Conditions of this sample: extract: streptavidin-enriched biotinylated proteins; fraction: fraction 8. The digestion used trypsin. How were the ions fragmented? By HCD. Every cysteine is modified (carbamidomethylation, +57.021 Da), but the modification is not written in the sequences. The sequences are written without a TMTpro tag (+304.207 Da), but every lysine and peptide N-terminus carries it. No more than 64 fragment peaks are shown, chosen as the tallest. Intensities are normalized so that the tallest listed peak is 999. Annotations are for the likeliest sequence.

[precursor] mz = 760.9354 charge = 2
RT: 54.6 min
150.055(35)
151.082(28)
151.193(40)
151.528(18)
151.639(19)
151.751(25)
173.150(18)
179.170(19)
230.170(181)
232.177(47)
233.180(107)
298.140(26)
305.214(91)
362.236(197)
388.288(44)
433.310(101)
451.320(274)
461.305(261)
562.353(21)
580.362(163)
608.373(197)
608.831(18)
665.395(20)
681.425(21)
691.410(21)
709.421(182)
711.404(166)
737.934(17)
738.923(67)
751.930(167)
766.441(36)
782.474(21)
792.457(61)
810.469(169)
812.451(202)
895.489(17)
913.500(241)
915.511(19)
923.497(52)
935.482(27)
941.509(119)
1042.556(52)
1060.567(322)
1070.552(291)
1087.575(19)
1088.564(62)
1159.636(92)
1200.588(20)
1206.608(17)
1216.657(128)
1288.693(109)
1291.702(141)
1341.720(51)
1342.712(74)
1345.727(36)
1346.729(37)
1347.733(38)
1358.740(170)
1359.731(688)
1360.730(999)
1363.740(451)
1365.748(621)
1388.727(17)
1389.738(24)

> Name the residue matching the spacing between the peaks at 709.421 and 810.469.
Measured gap 101.048 versus residue mass 101.048: a match to threonine (T).

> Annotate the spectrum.
451.320 is y1 | 580.362 is y2 | 711.404 is y3 | 812.451 is y4 | 913.500 is y5 | 1060.567 is y6 | 1159.636 is y7 | 362.236 is b1 | 461.305 is b2 | 608.373 is b3 | 709.421 is b4 | 810.469 is b5 | 941.509 is b6 | 1070.552 is b7 | 562.353 is y2-H2O | 895.489 is y5-H2O | 1042.556 is y6-H2O | 691.410 is b4-H2O | 792.457 is b5-H2O | 923.497 is b6-H2O | 433.310 is a2 | 681.425 is a4 | 782.474 is a5 | 751.930 is precursor-H2O++ | 305.214 is tag ion

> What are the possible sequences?
GVFTTMEK (0.99)

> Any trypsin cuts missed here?
No.

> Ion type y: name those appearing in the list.
y1, y2, y3, y4, y5, y6 and y7.